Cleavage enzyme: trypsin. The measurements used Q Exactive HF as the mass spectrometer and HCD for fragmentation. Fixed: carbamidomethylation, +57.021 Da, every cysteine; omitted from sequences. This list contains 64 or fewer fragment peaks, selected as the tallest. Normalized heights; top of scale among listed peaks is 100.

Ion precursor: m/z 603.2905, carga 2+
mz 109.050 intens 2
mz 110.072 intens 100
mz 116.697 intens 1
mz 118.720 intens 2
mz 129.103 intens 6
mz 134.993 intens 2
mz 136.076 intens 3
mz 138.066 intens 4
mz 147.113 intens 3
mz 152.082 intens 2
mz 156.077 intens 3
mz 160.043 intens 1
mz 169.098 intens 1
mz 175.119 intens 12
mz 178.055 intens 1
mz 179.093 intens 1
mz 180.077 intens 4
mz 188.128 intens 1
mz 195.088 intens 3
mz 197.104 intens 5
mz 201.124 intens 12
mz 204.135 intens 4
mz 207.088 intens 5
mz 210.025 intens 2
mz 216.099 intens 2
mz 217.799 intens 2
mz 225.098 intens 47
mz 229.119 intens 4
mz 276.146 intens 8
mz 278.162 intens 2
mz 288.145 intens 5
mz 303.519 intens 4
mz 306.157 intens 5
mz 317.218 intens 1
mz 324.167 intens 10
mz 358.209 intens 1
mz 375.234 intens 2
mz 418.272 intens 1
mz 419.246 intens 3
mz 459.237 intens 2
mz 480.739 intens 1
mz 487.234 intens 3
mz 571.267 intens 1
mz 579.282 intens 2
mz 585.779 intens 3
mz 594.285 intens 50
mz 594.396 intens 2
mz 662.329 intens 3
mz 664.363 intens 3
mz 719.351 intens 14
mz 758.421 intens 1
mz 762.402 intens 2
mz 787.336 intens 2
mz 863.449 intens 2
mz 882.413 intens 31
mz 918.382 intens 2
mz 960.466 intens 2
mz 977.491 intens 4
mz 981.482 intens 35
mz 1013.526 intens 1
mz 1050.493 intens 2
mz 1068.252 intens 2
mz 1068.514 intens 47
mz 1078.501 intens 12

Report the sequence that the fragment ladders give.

A precursor at m/z 603.2905 with charge 2+ means a neutral mass of 1204.566 Da.

For the y series, read from the C-terminus and start from water plus a proton (19.018):
y1 175.119: +156.101 = R
y3 419.246: +244.127 = a gap, perhaps F + P, or L/I + M
y5 662.329: +243.083 = a gap, perhaps D + Q, or E + N, or G + W
y6 719.351: +57.022 = G
y7 882.413: +163.062 = Y
y8 981.482: +99.069 = V
y9 1068.514: +87.032 = S
From: last y ion; to: whole peptide (MH+); difference: 137.06 = H

The b ladder begins at 1.007 (a proton) and is read from the N-terminus:
b2 225.098: +224.091 = a gap, perhaps H + S
b3 324.167: +99.069 = V
b4 487.234: +163.067 = Y
b? 787.336: +300.102 = residues left unassigned
b? 918.382: +131.046 = M
From the last b ion to the whole peptide (MH+, less water): 269.18 = a gap, perhaps L/I + R

b 918.382 plus y 175.119 differs from the neutral mass plus two protons by 113.08 = L/I

Combined: HSVYG(243.083 Da)MLR. These steps give only the mass of each gap. Read L as L or I.

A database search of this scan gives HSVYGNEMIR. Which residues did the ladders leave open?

243.083 Da is NE, whose residues add up to 243.086.
Total: 1204.566 Da calculated, 1204.566 Da from the precursor.

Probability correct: 0.99
Marked peaks:
110.07: imm(H)
136.08: imm(Y)
175.12: y1
197.10: a2
207.09: b2-H2O
225.10: b2
306.16: b3-H2O
324.17: b3
419.25: y3
459.24: a4
487.23: b4
594.29: parent-H2O++
662.33: y5
719.35: y6
787.34: b7
882.41: y7
918.38: b8
981.48: y8
1068.51: y9